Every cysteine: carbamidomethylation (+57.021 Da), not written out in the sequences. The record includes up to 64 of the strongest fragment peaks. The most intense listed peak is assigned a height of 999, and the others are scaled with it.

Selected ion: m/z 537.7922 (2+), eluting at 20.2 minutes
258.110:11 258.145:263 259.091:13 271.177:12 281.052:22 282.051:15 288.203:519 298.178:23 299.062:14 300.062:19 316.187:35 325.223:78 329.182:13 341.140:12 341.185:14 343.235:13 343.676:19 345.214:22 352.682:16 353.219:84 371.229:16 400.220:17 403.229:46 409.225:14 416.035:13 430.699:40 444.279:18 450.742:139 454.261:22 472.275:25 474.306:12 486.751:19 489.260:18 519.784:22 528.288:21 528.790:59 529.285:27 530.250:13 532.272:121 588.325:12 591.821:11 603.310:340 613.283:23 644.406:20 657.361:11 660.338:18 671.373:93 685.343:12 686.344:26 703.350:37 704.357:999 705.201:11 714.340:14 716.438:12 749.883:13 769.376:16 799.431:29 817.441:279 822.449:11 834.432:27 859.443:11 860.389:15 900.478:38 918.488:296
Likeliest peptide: GVTLTAEDIR (confidence 0.99)
PTMs: none; Explained intensity: 82%; Protein match: DNA topoisomerase (ATP-hydrolyzing) (MXAN_2483, Q1D9H0); Position in protein: 314-323
Ion assignments: b3 (258.15), y2-NH3 (271.18), y2 (288.20), internal TLT-H2O (298.18), internal TLT (316.19), a4 (343.24), y6-H2O(2+) (343.68), y6(2+) (352.68), b4-H2O (353.22), b4 (371.23), y7-H2O(2+) (400.22), y3 (403.23), y7(2+) (409.23), a5 (444.28), y8-H2O(2+) (450.74), b5-H2O (454.26), b5 (472.28), p-H2O(2+) (528.79), p-NH3(2+) (529.29), y4 (532.27), y5 (603.31), y6-H2O (686.34), y6 (704.36), b8-H2O (769.38), y7-H2O (799.43), y7 (817.44), y8 (918.49)

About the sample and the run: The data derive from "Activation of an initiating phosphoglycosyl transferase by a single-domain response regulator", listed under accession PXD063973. The analysed material came from Myxococcus xanthus DK 1622. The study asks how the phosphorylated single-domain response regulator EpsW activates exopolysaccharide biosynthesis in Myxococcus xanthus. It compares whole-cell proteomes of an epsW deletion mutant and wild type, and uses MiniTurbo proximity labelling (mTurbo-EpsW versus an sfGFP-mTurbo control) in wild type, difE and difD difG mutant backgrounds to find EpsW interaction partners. Recorded for this sample: strain: DK1622 background; material: cells. The protease used was trypsin. Instrument = Orbitrap Exploris 480; fragmentation = HCD.